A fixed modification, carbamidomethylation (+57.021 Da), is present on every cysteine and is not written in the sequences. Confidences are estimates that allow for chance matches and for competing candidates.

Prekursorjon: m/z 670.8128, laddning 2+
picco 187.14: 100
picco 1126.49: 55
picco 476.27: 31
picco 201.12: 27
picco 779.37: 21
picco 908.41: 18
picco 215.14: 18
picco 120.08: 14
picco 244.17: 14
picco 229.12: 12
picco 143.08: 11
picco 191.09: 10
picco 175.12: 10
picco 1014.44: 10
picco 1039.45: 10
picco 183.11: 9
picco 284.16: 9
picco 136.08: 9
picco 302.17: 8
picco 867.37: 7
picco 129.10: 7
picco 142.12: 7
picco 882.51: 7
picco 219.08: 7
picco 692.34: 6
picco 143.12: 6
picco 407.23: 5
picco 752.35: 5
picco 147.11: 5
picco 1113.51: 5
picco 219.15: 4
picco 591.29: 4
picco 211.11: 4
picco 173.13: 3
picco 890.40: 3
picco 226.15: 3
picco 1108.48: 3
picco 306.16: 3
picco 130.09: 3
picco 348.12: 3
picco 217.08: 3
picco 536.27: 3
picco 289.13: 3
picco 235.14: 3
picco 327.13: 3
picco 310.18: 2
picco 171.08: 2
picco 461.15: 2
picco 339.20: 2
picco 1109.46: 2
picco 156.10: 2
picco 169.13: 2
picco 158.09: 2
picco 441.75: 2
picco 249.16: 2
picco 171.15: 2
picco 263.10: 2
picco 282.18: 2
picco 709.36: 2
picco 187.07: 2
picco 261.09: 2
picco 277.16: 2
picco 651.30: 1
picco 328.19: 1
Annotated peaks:
158.09	y1-NH3
173.13	internal IS-CO
175.12	y1
183.11	internal IS-H2O
187.14	a2
191.09	internal SM-CO
201.12	internal IS
215.14	b2
217.08	internal ES
219.08	internal SM
261.09	internal ME
284.16	b3-H2O
289.13	y2-NH3
302.17	b3
306.16	y2
348.12	internal SME
476.27	y4
591.29	y5
692.34	y6
779.37	y7
890.40	y8-H2O
908.41	y8
1039.45	y9
1108.48	y10-H2O
1109.46	y10-NH3
1126.49	y10
Putative peptide: TISMESTDGLMR (99%)
PTMs: none | Elemental formula: C53H93N15O21S2 | Intensity explained: 68% | Backbone bonds with an ion: 9 of 11 | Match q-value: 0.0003 | Neutral mass: 1339.611 Da

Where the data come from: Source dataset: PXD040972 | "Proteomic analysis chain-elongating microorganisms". Conditions of this sample: organism: Clostridium kluyveri-dominated enrichment culture; material: cell pellet; medium: mineral medium. enzyme=trypsin. Fragment spectra were generated by HCD and measured on Q Exactive.